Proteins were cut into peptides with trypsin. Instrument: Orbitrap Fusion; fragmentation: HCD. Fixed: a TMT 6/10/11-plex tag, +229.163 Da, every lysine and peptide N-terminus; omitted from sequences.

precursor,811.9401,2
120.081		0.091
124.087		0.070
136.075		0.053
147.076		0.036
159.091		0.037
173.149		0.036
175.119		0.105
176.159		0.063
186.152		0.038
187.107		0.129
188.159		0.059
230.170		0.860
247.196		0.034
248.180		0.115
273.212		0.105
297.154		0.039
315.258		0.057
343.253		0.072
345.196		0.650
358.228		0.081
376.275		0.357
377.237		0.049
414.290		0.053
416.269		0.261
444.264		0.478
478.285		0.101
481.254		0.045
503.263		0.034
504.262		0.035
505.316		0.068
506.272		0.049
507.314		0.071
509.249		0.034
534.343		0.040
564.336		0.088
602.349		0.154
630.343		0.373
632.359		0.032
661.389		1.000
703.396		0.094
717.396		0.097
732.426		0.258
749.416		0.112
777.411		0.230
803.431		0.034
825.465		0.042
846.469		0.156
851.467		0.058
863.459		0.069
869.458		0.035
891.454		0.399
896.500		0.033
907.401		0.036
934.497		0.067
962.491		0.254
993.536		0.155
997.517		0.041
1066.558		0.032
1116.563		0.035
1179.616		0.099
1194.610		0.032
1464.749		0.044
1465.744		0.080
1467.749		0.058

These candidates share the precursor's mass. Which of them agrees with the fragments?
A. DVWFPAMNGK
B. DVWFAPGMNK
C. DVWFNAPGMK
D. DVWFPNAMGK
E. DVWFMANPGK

C; DVWFNAPGMK. Ion types: b and y; matched: 9 for A, 8 for B, 15 for C, 10 for D and 8 for E.

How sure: 0.99
Ion assignments: 376.28 (y1), 507.31 (y2), 564.34 (y3), 661.39 (y4), 732.43 (y5), 846.47 (y6), 993.54 (y7), 1179.62 (y8), 345.20 (b1), 444.26 (b2), 630.34 (b3), 777.41 (b4), 891.45 (b5), 962.49 (b6), 1116.56 (b8), 416.27 (a2), 602.35 (a3), 749.42 (a4), 863.46 (a5), 934.50 (a6), 803.43 (p-NH3++), 120.08 (F immonium), 159.09 (W immonium), 230.17 (cleaved tag)